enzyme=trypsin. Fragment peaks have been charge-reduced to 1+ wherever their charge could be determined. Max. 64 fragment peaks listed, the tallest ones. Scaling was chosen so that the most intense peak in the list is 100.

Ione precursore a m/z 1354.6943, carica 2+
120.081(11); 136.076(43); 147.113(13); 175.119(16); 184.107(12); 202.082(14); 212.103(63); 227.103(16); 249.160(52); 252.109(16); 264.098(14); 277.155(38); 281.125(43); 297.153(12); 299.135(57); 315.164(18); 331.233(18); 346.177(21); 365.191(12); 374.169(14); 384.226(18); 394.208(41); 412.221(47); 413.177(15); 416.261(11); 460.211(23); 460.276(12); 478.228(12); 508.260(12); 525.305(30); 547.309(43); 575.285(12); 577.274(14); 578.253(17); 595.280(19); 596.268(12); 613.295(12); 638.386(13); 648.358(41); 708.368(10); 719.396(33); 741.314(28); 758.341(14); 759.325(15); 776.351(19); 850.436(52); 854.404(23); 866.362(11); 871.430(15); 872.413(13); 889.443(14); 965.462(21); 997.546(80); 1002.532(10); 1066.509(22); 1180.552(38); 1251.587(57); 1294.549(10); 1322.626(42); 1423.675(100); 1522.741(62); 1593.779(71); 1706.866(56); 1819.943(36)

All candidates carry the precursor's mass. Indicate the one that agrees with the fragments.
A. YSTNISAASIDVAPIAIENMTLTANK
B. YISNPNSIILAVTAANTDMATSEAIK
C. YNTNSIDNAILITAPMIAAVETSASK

B = YISNPNSIILAVTAANTDMATSEAIK. How many b and y ions match? 2 for A, 23 for B and 1 for C.

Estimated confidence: 0.99
Interpreted peaks: imm(Y) 136.076; y1 147.113; internal NP-CO 184.107; internal SN 202.082; internal NP 212.103; a2 249.160; b2 277.155; internal SNP-H2O 281.125; internal ISN-H2O 297.153; internal SNP 299.135; internal ISN 315.164; y3 331.233; b3-H2O 346.177; internal ISNP 412.221; internal SNPN 413.177; y4 460.276; b4 478.228; internal PNSII 525.305; y5 547.309; b5 575.285; internal PNSIIL 638.386; y6 648.358; y7 719.396; b7-H2O 758.341; b7-NH3 759.325; b7 776.351; y8 850.436; b8-H2O 871.430; b8-NH3 872.413; b8 889.443; y9 965.462; b9 1002.532; y10 1066.509; y11 1180.552; y12 1251.587; y13 1322.626; y14 1423.675; y15 1522.741; y16 1593.779; y17 1706.866; y18 1819.943